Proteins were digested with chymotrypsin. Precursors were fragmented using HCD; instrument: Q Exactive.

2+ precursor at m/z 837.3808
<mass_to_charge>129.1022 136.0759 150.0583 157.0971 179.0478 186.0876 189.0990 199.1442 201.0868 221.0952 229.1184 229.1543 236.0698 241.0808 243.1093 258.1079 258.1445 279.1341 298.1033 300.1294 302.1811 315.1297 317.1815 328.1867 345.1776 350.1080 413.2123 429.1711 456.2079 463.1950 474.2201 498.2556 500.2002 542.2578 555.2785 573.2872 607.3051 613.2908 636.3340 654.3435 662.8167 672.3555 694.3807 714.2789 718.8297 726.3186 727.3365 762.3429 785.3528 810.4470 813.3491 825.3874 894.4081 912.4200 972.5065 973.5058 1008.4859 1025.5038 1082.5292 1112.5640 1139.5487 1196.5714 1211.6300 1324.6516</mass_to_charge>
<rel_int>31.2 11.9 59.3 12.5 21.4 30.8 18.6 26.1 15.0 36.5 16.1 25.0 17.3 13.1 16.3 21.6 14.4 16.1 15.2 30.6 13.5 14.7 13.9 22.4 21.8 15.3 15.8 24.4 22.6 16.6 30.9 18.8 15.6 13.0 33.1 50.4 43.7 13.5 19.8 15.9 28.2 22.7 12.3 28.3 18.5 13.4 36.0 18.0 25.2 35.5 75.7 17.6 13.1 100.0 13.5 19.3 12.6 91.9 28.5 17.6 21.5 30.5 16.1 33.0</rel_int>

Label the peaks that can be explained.
136.0759 = immonium Y | 150.0583 = y1 | 157.0971 = a2 | 186.0876 = internal GQ | 199.1442 = internal VV | 201.0868 = internal EA | 221.0952 = y2 | 243.1093 = internal GGQ | 258.1079 = internal QE | 300.1294 = internal GGGQ | 315.1297 = internal GQE | 662.8167 = b13(2+) | 714.2789 = b6 | 718.8297 = b14-NH3(2+) | 726.3186 = internal PNYDHV | 727.3365 = b14(2+) | 762.3429 = y8 | 785.3528 = y15-NH3(2+) | 813.3491 = b7 | 894.4081 = b8-H2O | 912.4200 = b8 | 1008.4859 = b9-NH3 | 1025.5038 = b9 | 1082.5292 = b10 | 1139.5487 = b11 | 1196.5714 = b12

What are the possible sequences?
SPNYDHVVLGGGQEAM
Confidence in the match: 99%

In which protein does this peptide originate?
Eukaryotic translation initiation factor 3 subunit I (EIF3I, Q13347), residues 238 to 253.

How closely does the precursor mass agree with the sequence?
The calculated value is m/z 837.3830, and the resulting error is -2.7 ppm.

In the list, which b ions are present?
b6, b7, b8, b9, b10, b11, b12, b13 and b14.